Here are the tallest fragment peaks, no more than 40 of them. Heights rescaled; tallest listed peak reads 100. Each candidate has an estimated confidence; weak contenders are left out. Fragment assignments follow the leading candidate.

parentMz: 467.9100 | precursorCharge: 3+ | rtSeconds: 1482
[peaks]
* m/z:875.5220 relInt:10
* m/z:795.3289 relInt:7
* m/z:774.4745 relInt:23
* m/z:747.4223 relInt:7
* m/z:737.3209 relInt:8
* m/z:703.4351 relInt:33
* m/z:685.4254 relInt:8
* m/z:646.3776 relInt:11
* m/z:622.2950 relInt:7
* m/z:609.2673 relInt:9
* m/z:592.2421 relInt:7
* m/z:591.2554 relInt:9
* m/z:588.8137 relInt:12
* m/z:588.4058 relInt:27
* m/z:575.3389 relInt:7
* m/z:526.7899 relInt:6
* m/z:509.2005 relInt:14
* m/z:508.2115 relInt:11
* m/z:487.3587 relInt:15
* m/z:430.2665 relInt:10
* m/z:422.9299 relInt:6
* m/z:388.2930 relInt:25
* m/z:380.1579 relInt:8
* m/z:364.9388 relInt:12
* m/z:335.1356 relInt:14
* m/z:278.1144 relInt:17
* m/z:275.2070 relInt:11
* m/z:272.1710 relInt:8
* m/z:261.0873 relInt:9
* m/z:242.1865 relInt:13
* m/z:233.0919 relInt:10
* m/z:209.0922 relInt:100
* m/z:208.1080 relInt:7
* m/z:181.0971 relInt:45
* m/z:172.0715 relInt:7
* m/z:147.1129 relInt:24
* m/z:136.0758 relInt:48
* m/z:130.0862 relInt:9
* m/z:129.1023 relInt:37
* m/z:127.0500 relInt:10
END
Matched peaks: 129.1023 [y_1-18] | 130.0862 [y_1-17] | 147.1129 [y_1] | 208.1080 [b_2-18] | 209.0922 [b_2-17] | 242.1865 [internal LK] | 275.2070 [y_2] | 380.1579 [b_4-18] | 388.2930 [y_3] | 487.3587 [y_4] | 509.2005 [b_5-18] | 588.4058 [y_5] | 588.8137 [y_11(2+)] | 685.4254 [y_6-18] | 703.4351 [y_6] | 774.4745 [y_7] | 875.5220 [y_8]
Ranking:
1. QPGN(deam)ETADTVLKK	0.90
PTMs: deamidation on N4
Elemental formula: C59H100N16O23
Mass error: -4.7 ppm
Cleavages seen: 9 of 12
Order taken from the database: Q1-P2, G3-E5

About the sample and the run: The sample derives from Homo sapiens. The peptides result from digestion with trypsin. How were the ions fragmented? By HCD.